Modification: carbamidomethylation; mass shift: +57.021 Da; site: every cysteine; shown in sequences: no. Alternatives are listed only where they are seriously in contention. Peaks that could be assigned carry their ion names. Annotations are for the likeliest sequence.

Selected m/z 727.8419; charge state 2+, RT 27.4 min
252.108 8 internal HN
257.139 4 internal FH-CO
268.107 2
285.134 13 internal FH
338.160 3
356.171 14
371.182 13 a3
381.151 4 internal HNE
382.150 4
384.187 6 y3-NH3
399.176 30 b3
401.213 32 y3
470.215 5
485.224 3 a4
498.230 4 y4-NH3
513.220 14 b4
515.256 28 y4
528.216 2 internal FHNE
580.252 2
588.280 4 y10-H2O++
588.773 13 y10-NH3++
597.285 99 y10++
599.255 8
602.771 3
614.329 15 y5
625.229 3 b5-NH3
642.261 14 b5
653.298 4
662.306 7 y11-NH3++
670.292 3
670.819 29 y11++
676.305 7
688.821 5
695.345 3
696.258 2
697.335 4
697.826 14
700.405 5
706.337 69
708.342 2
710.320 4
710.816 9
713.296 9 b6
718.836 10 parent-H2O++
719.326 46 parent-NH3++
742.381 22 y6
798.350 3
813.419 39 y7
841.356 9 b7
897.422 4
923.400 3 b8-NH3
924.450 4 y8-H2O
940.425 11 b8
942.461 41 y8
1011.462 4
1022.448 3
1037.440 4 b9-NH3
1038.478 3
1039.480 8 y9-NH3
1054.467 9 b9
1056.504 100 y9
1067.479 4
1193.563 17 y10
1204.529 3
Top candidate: (+43.01)-AFHNEAQVNPER, confident, 99%
Theoretical neutral mass: 1453.6698 Da
Protein match: T-complex protein 1 subunit alpha (TCP1, P17987)
Taxon: Homo sapiens
Residues the ladder does not order: P10-R12

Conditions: The analysed material came from Homo sapiens. Experimental condition: strain: BT-474; material: cultured breast cancer cells; extract: full proteome, hydrophilic strong anion exchange fractionation; fraction: 9. Proteins were subjected to digestion with trypsin. Fragmentation mode: HCD.